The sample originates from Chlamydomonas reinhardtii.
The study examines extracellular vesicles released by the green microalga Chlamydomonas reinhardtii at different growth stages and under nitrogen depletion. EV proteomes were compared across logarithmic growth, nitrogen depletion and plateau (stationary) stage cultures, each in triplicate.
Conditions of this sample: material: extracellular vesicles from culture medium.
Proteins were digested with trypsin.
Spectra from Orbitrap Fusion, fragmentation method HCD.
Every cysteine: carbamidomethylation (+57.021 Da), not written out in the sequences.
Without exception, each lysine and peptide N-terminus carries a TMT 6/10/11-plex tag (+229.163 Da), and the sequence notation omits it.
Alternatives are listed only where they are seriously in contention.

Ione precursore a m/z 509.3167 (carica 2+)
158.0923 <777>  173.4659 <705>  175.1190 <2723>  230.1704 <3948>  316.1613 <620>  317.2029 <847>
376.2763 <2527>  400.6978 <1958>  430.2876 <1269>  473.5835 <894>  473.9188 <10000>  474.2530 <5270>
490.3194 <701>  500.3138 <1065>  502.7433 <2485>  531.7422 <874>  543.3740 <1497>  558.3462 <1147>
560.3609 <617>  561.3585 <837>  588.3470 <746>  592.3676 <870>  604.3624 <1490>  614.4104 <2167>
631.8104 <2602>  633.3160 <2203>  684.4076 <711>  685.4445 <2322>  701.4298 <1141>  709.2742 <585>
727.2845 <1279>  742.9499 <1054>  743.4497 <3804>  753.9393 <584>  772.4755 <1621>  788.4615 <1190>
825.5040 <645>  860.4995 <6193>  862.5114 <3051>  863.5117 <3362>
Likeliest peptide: SLLAASAR - firm, 99%
From protein: Uncharacterized protein (CHLRE_12g497350v5, A0A2K3D3G3) | Protein's organism: Chlamydomonas reinhardtii | Residues whose order the peaks leave open: none
Peak labels: tag ion = 230.17; y1 = 175.12; b5 = 685.44; b4 = 614.41; b6 = 772.48; b3 = 543.37; b2 = 430.29; y7 = 701.43; prec-H2O 2+ = 500.31; b1 = 317.20; y1-NH3 = 158.09; y6 = 588.35; y7-NH3 = 684.41; b7-H2O = 825.50; y3-NH3 = 316.16